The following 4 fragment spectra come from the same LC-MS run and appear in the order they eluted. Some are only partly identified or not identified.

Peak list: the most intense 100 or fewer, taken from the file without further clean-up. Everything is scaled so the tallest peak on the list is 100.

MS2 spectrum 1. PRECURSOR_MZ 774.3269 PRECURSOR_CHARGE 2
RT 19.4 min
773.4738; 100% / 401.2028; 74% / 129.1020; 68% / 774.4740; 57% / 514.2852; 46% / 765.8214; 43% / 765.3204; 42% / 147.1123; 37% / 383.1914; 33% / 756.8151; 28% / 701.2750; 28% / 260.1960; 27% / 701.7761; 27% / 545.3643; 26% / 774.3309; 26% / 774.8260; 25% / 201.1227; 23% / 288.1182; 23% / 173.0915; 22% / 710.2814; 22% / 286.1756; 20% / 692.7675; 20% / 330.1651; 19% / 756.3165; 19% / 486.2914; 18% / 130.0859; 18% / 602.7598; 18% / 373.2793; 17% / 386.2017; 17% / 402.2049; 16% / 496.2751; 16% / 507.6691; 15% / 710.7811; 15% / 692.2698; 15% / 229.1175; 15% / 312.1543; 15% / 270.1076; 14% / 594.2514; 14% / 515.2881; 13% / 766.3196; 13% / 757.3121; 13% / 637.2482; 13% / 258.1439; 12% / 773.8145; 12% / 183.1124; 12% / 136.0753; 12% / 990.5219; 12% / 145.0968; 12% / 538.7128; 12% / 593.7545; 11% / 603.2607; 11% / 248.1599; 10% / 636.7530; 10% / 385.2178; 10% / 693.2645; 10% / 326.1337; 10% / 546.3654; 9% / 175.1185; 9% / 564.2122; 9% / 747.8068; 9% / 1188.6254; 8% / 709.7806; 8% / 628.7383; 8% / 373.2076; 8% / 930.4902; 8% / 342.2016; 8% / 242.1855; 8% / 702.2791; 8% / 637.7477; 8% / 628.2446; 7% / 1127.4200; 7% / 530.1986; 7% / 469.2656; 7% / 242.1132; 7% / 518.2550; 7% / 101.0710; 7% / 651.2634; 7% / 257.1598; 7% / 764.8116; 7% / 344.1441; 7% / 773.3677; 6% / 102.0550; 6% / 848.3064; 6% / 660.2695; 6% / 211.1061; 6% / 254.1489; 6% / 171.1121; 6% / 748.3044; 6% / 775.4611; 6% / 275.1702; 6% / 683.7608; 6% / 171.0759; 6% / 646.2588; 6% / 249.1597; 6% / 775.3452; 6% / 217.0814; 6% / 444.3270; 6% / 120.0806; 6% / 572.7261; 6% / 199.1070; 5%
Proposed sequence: EVDLKDYEDQQK and a calcium ion in place of two protons (+37.947 Da), position not fixed by the fragments (0.90)
Fragment ions:
101.0710: Imm-Q
102.0550: a1
129.1020: y1-H2O
130.0859: y1-NH3
136.0753: Imm-Y
147.1123: y1
201.1227: a2
211.1061: b2-H2O
229.1175: b2
257.1598: y2-H2O
258.1439: y2-NH3
275.1702: y2
326.1337: b3-H2O
344.1441: b3
385.2178: y3-H2O
386.2017: y3-NH3
518.2550: y4
564.2122: b9-H2O++
593.7545: y9-H2O++
594.2514: y9-NH3++
602.7598: y9++
603.2607: y9++ iso1
628.2446: b10-H2O++
628.7383: b10-NH3++
637.2482: b10++
637.7477: b10++ iso1
651.2634: y10-H2O++
660.2695: y10++
692.2698: b11-H2O++
692.7675: b11-NH3++
693.2645: b11-NH3++ iso1
701.2750: b11++
701.7761: b11++ iso1
702.2791: b11++ iso2
765.3204: prec-H2O++
765.8214: prec-H2O++ iso1
766.3196: prec-H2O++ iso2
774.3309: prec++
774.8260: prec++ iso1
848.3064: y6
1127.4200: b9-H2O

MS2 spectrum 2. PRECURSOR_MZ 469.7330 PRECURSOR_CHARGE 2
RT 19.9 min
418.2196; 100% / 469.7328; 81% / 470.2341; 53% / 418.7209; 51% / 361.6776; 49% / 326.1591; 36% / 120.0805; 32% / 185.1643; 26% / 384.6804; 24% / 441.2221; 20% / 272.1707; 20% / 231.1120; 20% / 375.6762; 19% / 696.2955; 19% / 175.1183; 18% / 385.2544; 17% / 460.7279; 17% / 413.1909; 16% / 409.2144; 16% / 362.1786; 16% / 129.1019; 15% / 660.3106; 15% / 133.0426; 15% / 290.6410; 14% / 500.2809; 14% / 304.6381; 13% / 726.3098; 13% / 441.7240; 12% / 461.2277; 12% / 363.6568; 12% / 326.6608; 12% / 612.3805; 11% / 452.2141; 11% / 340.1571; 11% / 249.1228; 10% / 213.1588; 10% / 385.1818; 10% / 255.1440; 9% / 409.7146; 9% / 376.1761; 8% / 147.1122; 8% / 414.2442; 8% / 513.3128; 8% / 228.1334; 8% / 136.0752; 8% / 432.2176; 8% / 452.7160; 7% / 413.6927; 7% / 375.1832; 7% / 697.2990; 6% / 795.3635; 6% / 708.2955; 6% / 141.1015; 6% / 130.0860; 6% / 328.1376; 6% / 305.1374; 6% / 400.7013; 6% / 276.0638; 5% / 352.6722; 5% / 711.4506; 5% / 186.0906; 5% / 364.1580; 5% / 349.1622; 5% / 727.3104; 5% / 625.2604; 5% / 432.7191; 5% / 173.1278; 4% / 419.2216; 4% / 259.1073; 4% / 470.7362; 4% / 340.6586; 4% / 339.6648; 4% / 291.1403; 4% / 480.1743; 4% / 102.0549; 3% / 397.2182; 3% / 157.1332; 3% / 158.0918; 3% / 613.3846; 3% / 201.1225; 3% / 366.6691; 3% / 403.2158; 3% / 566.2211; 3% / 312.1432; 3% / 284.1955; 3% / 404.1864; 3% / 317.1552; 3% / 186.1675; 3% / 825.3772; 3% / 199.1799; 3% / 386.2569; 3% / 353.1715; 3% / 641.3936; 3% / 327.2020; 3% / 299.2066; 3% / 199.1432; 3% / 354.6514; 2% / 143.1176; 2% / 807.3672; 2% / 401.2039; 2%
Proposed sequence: LVAELNNK + a calcium ion in place of two protons (+37.947 Da) (site open) (0.45)
Fragment ions:
129.1019: y1-H2O
130.0860: y1-NH3
147.1122: y1
185.1643: a2
186.1675: a2 iso1
213.1588: b2
284.1955: b3
328.1376: y5++
354.6514: y6-H2O++
363.6568: y6++
364.1580: y6++ iso1
404.1864: y7-H2O++
413.1909: y7++
413.6927: y7++ iso1
460.7279: prec-H2O++
461.2277: prec-H2O++ iso1
469.7328: prec++
470.2341: prec++ iso1
470.7362: prec++ iso2
708.2955: y6-H2O
726.3098: y6
727.3104: y6 iso1
807.3672: y7-H2O
825.3772: y7

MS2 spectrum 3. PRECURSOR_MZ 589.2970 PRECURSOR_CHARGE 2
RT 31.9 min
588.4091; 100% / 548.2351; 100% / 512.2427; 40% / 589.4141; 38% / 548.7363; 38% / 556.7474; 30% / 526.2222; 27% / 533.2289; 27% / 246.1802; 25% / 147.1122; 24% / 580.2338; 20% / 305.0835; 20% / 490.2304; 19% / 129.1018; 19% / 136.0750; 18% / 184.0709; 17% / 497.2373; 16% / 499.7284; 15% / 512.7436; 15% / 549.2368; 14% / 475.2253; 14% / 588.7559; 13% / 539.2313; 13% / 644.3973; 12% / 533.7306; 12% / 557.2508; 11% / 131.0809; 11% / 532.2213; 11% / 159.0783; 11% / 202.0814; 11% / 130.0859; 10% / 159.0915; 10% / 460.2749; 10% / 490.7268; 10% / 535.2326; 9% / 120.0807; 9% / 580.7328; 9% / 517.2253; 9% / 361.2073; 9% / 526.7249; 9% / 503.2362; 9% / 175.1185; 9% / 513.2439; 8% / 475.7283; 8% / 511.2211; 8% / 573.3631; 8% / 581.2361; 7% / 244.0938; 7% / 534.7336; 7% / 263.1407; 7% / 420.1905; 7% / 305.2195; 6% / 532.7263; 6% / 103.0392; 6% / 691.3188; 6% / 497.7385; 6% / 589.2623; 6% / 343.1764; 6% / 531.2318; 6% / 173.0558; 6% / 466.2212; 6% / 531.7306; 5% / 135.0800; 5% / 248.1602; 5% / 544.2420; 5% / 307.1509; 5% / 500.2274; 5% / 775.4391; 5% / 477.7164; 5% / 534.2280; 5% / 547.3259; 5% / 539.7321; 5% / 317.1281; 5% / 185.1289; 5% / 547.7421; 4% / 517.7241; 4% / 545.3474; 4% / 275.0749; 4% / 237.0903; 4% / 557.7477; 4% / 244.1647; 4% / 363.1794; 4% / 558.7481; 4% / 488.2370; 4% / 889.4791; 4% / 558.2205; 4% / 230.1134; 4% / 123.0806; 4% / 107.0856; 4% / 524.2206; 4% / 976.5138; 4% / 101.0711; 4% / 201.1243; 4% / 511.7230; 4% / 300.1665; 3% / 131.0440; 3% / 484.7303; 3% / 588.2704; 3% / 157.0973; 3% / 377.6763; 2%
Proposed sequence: (carb)-SASNMAIVDVK (0.90)
Modifications: carbamylation on the N-terminus
Formula: C48H84N14O18S
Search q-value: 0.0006
Fragment ions:
129.1018: y1-H2O
130.0859: y1-NH3
131.0440: b1
147.1122: y1
184.0709: b2-H2O
202.0814: b2
246.1802: y2
361.2073: y3
460.2749: y4
573.3631: y5
644.3973: y6
775.4391: y7
889.4791: y8
976.5138: y9

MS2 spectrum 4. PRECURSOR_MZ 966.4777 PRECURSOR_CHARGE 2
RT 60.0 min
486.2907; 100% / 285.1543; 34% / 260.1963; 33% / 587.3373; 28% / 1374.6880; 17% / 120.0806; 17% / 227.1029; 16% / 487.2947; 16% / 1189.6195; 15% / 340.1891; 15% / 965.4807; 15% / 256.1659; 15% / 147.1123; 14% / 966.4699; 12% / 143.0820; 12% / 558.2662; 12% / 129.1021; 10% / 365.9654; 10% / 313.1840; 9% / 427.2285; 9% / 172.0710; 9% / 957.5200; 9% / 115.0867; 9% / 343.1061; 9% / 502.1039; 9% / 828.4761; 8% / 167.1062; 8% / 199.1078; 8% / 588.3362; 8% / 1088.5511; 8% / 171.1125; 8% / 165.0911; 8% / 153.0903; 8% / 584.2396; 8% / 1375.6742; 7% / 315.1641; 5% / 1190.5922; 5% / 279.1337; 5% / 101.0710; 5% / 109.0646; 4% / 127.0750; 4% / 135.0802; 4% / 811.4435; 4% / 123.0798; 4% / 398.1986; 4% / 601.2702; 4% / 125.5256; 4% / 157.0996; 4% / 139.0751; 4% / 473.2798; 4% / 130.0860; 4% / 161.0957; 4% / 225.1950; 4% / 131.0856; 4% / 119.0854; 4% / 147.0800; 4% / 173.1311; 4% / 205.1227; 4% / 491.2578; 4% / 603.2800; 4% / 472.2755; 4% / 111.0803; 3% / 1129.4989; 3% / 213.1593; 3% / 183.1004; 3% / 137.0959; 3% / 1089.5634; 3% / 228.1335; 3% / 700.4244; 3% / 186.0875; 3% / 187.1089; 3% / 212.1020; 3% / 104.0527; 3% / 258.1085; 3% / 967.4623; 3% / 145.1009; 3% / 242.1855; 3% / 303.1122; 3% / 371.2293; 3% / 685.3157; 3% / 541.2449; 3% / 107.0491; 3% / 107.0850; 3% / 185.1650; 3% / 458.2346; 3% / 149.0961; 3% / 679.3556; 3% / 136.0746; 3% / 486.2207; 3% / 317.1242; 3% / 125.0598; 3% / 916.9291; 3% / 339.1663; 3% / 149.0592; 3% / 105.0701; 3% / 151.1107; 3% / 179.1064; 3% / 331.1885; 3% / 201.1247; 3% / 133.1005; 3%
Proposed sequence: (carb)-VIGNMGQTMEQLTPELK (0.85)
Modifications: carbamylation on the N-terminus
Formula: C81H138N22O28S2
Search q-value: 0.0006
Fragment ions:
101.0710: Imm-Q
104.0527: Imm-M
115.0867: a1
129.1021: y1-H2O
130.0860: y1-NH3
143.0820: b1
147.1123: y1
171.1125: internal IG
172.0710: internal GN
186.0875: internal GQ
199.1078: internal TP
227.1029: internal PE
242.1855: y2-H2O
256.1659: b2
258.1085: internal EQ
260.1963: y2
285.1543: internal IGN
303.1122: internal GNM
313.1840: b3
317.1242: internal MGQ
371.2293: y3-H2O
427.2285: b4
486.2907: y4
487.2947: y4 iso1
541.2449: b5-NH3
558.2662: b5
587.3373: y5
588.3362: y5 iso1
700.4244: y6
811.4435: y7-NH3
828.4761: y7
957.5200: y8
1088.5511: y9
1089.5634: y9 iso1
1189.6195: y10
1374.6880: y12

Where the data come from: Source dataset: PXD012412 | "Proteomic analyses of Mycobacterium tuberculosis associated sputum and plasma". Species in the dataset: Mycobacterium tuberculosis and Homo sapiens. Digested with trypsin. Data were collected with HCD fragmentation on Q Exactive.